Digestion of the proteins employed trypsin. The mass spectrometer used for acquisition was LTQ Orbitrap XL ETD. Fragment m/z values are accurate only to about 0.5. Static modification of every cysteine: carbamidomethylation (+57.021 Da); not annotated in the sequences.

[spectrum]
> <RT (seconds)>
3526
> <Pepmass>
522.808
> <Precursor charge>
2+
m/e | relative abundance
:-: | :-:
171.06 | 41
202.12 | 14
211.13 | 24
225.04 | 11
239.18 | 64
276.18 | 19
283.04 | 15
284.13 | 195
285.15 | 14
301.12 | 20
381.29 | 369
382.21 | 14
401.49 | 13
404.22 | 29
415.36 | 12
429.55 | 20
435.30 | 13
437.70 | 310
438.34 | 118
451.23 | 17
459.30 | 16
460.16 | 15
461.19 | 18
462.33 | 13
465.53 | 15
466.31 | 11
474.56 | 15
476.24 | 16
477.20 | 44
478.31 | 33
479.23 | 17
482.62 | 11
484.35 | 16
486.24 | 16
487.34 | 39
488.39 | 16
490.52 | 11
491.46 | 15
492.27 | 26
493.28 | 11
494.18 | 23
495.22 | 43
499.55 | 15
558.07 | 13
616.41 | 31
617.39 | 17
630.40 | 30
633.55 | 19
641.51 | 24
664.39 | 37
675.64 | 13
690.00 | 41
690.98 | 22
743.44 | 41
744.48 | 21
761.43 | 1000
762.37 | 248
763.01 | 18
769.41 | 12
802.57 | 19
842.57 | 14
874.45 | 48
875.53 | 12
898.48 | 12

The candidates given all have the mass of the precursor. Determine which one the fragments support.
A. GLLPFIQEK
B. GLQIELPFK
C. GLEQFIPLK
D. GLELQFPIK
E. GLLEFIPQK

Answer: A
Looking at matched b and y ions, we get 13 for A, 6 for B, 6 for C, 5 for D and 8 for E.

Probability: 99%
Peak identities: 404.22 -> y3; 664.39 -> y5; 761.43 -> y6; 874.45 -> y7; 437.70 -> y7(2+); 171.06 -> b2; 284.13 -> b3; 381.29 -> b4; 641.51 -> b6; 743.44 -> y6-H2O; 382.21 -> b4+i; 762.37 -> y6+i; 875.53 -> y7+i